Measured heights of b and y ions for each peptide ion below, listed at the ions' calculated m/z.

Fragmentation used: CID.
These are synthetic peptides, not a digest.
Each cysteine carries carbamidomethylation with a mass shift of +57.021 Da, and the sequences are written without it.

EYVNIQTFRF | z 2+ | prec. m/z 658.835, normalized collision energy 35
293.113 (10) (b2+), 322.187 (23) (y2+), 349.685 (1) (y5++), 392.182 (6) (b3+), 406.227 (3) (y6++)
463.248 (4) (y7++), 469.256 (25) (y3+), 506.225 (4) (b4+), 512.782 (12) (y8++), 570.303 (61) (y4+)
576.296 (76) (b9++), 594.314 (6) (y9++), 619.309 (26) (b5+), 698.362 (100) (y5+), 747.367 (11) (b6+)
811.446 (23) (y6+), 848.415 (5) (b7+), 925.489 (42) (y7+), 995.483 (3) (b8+), 1024.557 (22) (y8+)
1151.584 (4) (b9+)

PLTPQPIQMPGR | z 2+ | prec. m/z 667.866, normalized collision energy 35
211.144 (7) (b2+), 312.192 (28) (b3+), 329.193 (10) (y3+), 399.718 (2) (y7++), 460.234 (8) (y4+)
463.747 (2) (y8++), 512.274 (65) (y9++), 537.303 (10) (b5+), 562.798 (56) (y10++), 588.292 (7) (y5+)
619.340 (2) (y11++), 747.440 (4) (b7+), 798.429 (55) (y7+), 875.499 (4) (b8+), 926.488 (5) (y8+)
1006.539 (8) (b9+), 1023.540 (100) (y9+), 1124.588 (16) (y10+)

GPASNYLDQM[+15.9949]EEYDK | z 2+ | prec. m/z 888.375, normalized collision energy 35
262.140 (2) (y2+), 313.151 (7) (b4+), 425.203 (21) (y3+), 427.194 (10) (b5+), 479.695 (5) (y7++)
537.208 (10) (y8++), 554.246 (21) (y4+), 590.257 (7) (b6+), 675.282 (5) (y10++), 683.288 (24) (y5+)
703.341 (10) (b7+), 732.303 (10) (y11++), 775.819 (29) (y12++), 811.338 (12) (y13++), 818.368 (40) (b8+)
830.324 (31) (y6+), 859.864 (33) (y14++), 946.427 (7) (b9+), 958.382 (36) (y7+), 1073.409 (100) (y8+)
1093.462 (10) (b10+), 1186.493 (95) (y9+), 1222.505 (10) (b11+), 1349.557 (43) (y10+), 1351.547 (12) (b12+)
1463.599 (19) (y11+), 1514.610 (10) (b13+), 1550.631 (17) (y12+), 1621.669 (5) (y13+), 1629.637 (12) (b14+)

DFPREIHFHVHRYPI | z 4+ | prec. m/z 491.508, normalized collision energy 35
229.155 (1) (y2+), 263.103 (2) (b2+), 343.193 (2) (y5++), 392.218 (2) (y3+), 393.861 (1) (b9+++)
402.549 (4) (y9+++), 440.244 (17) (y10+++), 448.225 (3) (b7++), 461.256 (2) (y7++), 472.570 (2) (b11+++)
483.258 (3) (y11+++), 524.604 (1) (b12+++), 534.791 (4) (y8++), 535.292 (4) (y12+++), 548.319 (2) (y4+)
567.643 (100) (y13+++), 578.959 (2) (b13+++), 590.288 (4) (b9++), 603.320 (2) (y9++), 611.310 (2) (b14+++)
616.665 (2) (y14+++), 645.299 (4) (b5+), 685.378 (3) (y5+), 784.446 (1) (y6+)

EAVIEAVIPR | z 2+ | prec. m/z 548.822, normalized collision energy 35
175.119 (6) (y1+), 201.087 (7) (b2+), 272.172 (75) (y2+), 300.155 (15) (b3+), 385.256 (100) (y3+)
399.248 (10) (y7++), 413.239 (14) (b4+), 448.782 (8) (y8++), 484.324 (32) (y4+), 555.361 (47) (y5+)
613.319 (13) (b6+), 684.404 (69) (y6+), 712.388 (40) (b7+), 797.488 (50) (y7+), 825.472 (39) (b8+)
896.556 (8) (y8+), 922.524 (1) (b9+)

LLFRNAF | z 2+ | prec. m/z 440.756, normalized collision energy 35
166.086 (12) (y1+), 227.175 (29) (b2+), 237.123 (1) (y2+), 327.672 (4) (y5++), 351.166 (1) (y3+)
358.216 (8) (b6++), 374.244 (2) (b3+), 384.214 (3) (y6++), 507.267 (6) (y4+), 530.345 (2) (b4+)
644.388 (2) (b5+), 654.336 (100) (y5+), 715.425 (23) (b6+), 767.420 (5) (y6+)

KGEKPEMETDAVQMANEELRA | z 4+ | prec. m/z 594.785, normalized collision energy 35
246.156 (3) (y2+), 359.240 (3) (y3+), 366.188 (1) (y6++), 401.706 (1) (y7++), 406.189 (1) (b11+++)
439.211 (5) (b12+++), 465.223 (1) (b8++), 467.227 (3) (y8++), 481.898 (12) (b13+++), 488.283 (6) (y4+)
515.747 (4) (b9++), 525.578 (14) (b14+++), 531.256 (7) (y9++), 549.257 (24) (b15+++), 573.261 (100) (b10++)
580.790 (6) (y10++), 587.271 (5) (b16+++), 608.779 (15) (b11++), 617.325 (4) (y5+), 630.285 (12) (b17+++)
658.314 (18) (b12++), 673.822 (5) (y12++), 710.994 (6) (b19+++), 722.343 (33) (b13++), 724.346 (3) (y13++)
731.368 (13) (y6+), 750.012 (3) (y20+++), 763.028 (11) (b20+++), 787.863 (7) (b14++), 788.867 (9) (y14++)
800.397 (1) (b7+), 802.405 (5) (y7+), 823.382 (5) (b15++), 880.403 (2) (b16++), 929.440 (1) (b8+)
933.446 (4) (y8+), 1009.446 (3) (b18++)

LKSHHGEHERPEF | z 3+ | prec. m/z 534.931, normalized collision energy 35
166.086 (1) (y1+), 242.186 (7) (b2+), 329.218 (2) (b3+), 392.182 (2) (y3+), 395.204 (5) (b7++)
407.696 (12) (y6++), 463.733 (6) (b8++), 466.277 (2) (b4+), 472.217 (3) (y7++), 500.728 (19) (y8++)
548.283 (6) (y4+), 569.257 (20) (y9++), 603.336 (2) (b5+), 606.305 (1) (b10++), 637.787 (13) (y10++)
654.831 (3) (b11++), 660.358 (1) (b6+), 677.325 (7) (y5+), 681.303 (100) (y11++), 719.353 (5) (b12++)
745.350 (15) (y12++), 789.400 (4) (b7+), 814.384 (6) (y6+), 1000.448 (10) (y8+)

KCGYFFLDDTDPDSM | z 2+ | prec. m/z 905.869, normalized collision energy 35
449.170 (46) (y4+), 509.218 (8) (b4+), 564.197 (10) (y5+), 656.286 (22) (b5+), 665.245 (5) (y6+)
681.787 (6) (b11++), 730.314 (2) (b12++), 780.272 (11) (y7+), 787.827 (7) (b13++), 803.354 (30) (b6+)
831.343 (39) (b14++), 895.299 (13) (y8+), 916.439 (32) (b7+), 1008.383 (21) (y9+), 1031.466 (24) (b8+)
1146.492 (11) (b9+), 1155.451 (20) (y10+), 1247.540 (21) (b10+), 1302.519 (11) (y11+), 1362.567 (100) (b11+)
1522.604 (2) (y13+), 1574.647 (4) (b13+)

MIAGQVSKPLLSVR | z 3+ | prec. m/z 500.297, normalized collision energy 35
245.132 (7) (b2+), 316.169 (1) (b3+), 342.724 (3) (y6++), 406.771 (1) (y7++), 408.226 (1) (b8++)
450.287 (2) (y8++), 474.303 (1) (y4+), 563.851 (1) (y10++), 592.362 (5) (y11++), 627.880 (100) (y12++)
684.440 (19) (y6+)

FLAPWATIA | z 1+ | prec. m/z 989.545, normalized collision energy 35
615.329 (5) (b5+), 658.356 (55) (y6+), 686.366 (29) (b6+), 729.393 (16) (y7+), 787.414 (29) (b7+)
900.498 (100) (b8+)

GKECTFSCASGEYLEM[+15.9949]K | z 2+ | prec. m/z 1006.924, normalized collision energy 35
294.148 (17) (y2+), 315.166 (13) (b3+), 423.191 (18) (y3+), 475.197 (11) (b4+), 485.691 (2) (b8++)
486.721 (7) (y8++), 521.210 (5) (b9++), 536.275 (33) (y4+), 564.726 (4) (b10++), 576.245 (18) (b5+)
593.237 (4) (b11++), 602.255 (4) (y10++), 645.771 (8) (y11++), 657.758 (11) (b12++), 699.338 (73) (y5+)
719.305 (12) (y12++), 723.313 (33) (b6+), 739.290 (9) (b13++), 810.345 (38) (b7+), 828.381 (18) (y6+)
860.353 (30) (b15++), 885.402 (53) (y7+), 914.365 (22) (y15++), 933.871 (14) (b16++), 970.376 (43) (b8+)
972.434 (86) (y8+), 978.413 (2) (y16++), 1041.413 (54) (b9+), 1043.471 (34) (y9+), 1128.445 (57) (b10+)
1185.466 (9) (b11+), 1203.502 (58) (y10+), 1290.534 (100) (y11+), 1314.509 (86) (b12+), 1437.603 (54) (y12+)
1477.572 (47) (b13+), 1538.650 (33) (y13+), 1590.656 (65) (b14+), 1698.681 (20) (y14+), 1719.699 (73) (b15+)
1827.723 (8) (y15+), 1866.734 (7) (b16+)